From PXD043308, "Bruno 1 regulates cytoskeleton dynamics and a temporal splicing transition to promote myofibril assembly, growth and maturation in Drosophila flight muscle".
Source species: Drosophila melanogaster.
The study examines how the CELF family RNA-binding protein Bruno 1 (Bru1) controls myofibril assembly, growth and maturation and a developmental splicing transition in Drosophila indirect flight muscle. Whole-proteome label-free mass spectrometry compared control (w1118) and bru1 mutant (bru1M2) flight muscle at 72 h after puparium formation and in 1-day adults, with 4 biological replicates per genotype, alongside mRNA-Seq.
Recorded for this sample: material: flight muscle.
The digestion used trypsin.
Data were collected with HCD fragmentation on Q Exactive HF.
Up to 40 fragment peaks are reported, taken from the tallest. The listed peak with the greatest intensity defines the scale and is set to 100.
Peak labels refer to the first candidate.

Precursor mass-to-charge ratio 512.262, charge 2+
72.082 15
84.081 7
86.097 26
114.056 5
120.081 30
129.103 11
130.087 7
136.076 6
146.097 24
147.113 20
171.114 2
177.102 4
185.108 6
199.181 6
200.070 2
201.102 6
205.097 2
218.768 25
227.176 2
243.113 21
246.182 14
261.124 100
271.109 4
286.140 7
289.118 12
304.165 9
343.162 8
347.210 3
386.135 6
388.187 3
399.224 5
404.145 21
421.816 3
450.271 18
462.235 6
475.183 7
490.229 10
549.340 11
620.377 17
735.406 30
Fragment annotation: 147.113 = y1+; 246.182 = y2+; 450.271 = y4+; 549.340 = y5+; 620.377 = y6+; 735.406 = y7+; 289.118 = b2+; 404.145 = b3+; 475.183 = b4+; 129.103 = y1-H2O+; 130.087 = y1-NH3+; 271.109 = b2-H2O+; 386.135 = b3-H2O+; 114.056 = a1+; 261.124 = a2+; 171.114 = internal-AV; 177.102 = internal-GF-CO; 205.097 = internal-GF; 286.140 = internal-DAV; 304.165 = internal-VGF; 343.162 = internal-DAVG; 72.082 = imm V; 84.081 = imm K-NH3; 120.081 = imm F
Proposed sequence: [+26.0157]-DFDAVGFVK (prob. 85%)
Calculated monoisotopic mass: 1022.5073 Da
Bonds covered: 6 of 8
Protein match: ADP,ATP carrier protein (sesB, Q26365)
Protein positions: 17-25
Taxon: Drosophila melanogaster
Precursor neutral mass: 1022.509 Da
Order not fixed by the main ion series: D1-F2, G6-F7